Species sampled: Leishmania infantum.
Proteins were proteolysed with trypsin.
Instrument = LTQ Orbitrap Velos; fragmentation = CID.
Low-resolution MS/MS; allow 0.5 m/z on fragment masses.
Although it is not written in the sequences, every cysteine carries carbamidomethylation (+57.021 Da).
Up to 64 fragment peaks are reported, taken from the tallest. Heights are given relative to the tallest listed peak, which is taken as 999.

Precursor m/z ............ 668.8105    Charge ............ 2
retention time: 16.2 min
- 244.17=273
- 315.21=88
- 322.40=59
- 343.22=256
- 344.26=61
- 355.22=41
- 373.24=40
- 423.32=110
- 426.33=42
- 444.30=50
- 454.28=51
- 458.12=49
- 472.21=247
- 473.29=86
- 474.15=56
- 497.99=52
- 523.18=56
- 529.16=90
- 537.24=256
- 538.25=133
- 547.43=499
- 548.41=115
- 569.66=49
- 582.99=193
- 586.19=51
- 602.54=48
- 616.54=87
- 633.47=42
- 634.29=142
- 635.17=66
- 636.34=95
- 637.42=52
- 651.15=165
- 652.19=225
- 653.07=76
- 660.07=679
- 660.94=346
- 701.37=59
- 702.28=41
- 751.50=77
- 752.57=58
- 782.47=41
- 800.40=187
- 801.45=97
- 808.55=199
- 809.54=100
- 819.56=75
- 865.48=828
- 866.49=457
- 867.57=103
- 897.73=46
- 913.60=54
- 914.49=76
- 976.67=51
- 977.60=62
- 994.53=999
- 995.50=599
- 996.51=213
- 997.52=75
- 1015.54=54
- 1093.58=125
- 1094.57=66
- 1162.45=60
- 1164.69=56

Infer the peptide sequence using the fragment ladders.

The 2+ precursor ion, m/z 668.8105, has neutral mass 1335.606 Da.

In the y series, reading runs from the C-terminus and begins at water plus a proton (19.018):
y(n) 423.32: +404.30 = a gap of unknown composition
y(n) 537.24: +113.92 = N
y(n) 636.34: +99.10 = V
y(n) 751.50: +115.16 = D
y(n) 808.55: +57.05 = G
y(n) 865.48: +56.93 = G
y(n) 994.53: +129.05 = E
y(n) 1093.58: +99.05 = V
y(n) 1164.69: +71.11 = A
Beyond the last y ion, up to the whole peptide (MH+): 171.92 = possibly A + T, or D + G

b series, read from the N-terminus, beginning at a proton (1.007):
b(n) 244.17: +243.16 = possibly D + K/Q, or E + N, or G + W, or R + S
b(n) 343.22: +99.05 = V
b(n) 472.21: +128.99 = E
b(n) 529.16: +56.95 = G
b(n) 586.19: +57.03 = G
b(n) 701.37: +115.18 = D
b(n) 800.40: +99.03 = V
b(n) 914.49: +114.09 = N
b(n) 1015.54: +101.05 = T
b(n) 1162.45: +146.91 = F
Gap between the last b ion and the whole peptide (MH+, less water): 156.15 = R

So far the sequence reads {171.92}AVEGGDVNTFR, with masses in place of the unread parts.

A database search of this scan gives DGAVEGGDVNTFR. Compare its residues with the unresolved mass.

- DG: calculated 172.048, observed 171.92
Whole peptide: calculated 1335.606 Da, measured 1335.606.

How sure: confident
Ion assignments: y9 (994.53) | y8 (865.48) | precursor-H2O++ (660.07) | y9 isotope (995.50) | y10++ (547.43) | y8 isotope (866.49) | b3 (244.17) | b4 (343.22) | y4 (537.24) | b5 (472.21) | y7 (808.55) | y11++ (582.99) | b9 (800.40) | y10 (1093.58) | y3 (423.32) | y7 isotope (809.54) | b9 isotope (801.45) | y5 (636.34) | b6 (529.16) | a4 (315.21) | b5 isotope (473.29) | y6 (751.50) | b10 (914.49) | y10 isotope (1094.57) | b12 (1162.45) | b8 (701.37) | y11 (1164.69) | b11 (1015.54) | y5 isotope (637.42) | y9++ (497.99) | b7 (586.19) | b5-H2O (454.28) | a5 (444.30) | b9-H2O (782.47)